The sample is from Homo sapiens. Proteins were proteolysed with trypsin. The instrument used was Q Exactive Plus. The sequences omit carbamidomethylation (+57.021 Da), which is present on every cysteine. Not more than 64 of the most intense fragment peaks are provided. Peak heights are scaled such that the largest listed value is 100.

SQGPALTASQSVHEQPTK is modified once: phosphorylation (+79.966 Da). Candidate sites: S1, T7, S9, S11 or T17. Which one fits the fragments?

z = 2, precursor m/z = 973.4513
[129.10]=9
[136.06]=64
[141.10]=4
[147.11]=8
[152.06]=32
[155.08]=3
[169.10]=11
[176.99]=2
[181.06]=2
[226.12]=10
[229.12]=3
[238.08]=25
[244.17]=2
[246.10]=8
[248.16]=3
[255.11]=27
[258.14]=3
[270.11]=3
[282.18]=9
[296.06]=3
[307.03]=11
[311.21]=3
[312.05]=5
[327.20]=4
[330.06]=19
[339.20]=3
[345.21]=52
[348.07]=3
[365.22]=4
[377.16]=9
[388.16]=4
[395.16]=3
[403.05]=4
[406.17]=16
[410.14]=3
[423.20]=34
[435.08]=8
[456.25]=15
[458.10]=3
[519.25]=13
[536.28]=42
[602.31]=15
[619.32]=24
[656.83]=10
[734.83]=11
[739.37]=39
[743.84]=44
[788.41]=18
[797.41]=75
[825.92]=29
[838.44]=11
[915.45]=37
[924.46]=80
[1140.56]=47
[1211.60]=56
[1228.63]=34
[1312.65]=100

The site turns out to be S1: S(+79.97)QGPALTASQSVHEQPTK. The ions y15 2+ at 797.41, y16 2+ at 825.92 and y12 at 1312.65 fit S1 and not T7. y15 2+ at 797.41, y11 at 1211.60 and y12 at 1312.65: consistent with S1, not with S9. The observation of y15 2+ at 797.41, y11 at 1211.60 and y12 at 1312.65 is consistent with S1 and inconsistent with S11.

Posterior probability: 99%
Ions assigned: 129.10 y1-H2O | 141.10 internal PA-CO | 147.11 y1 | 155.08 internal GP | 169.10 internal PA | 226.12 internal QP | 248.16 y2 | 255.11 b3-H3PO4 | 282.18 internal PAL | 296.06 b2 | 327.20 y3-H2O | 339.20 internal GPAL | 345.21 y3 | 423.20 b5-H3PO4 | 456.25 y4-NH3 | 536.28 b6-H3PO4 | 602.31 y5 | 656.83 y12 2+ | 739.37 y6 | 788.41 y15-H2O 2+ | 797.41 y15 2+ | 825.92 y16 2+ | 838.44 y7 | 924.46 prec-H3PO4 2+ | 1140.56 y10 | 1211.60 y11 | 1312.65 y12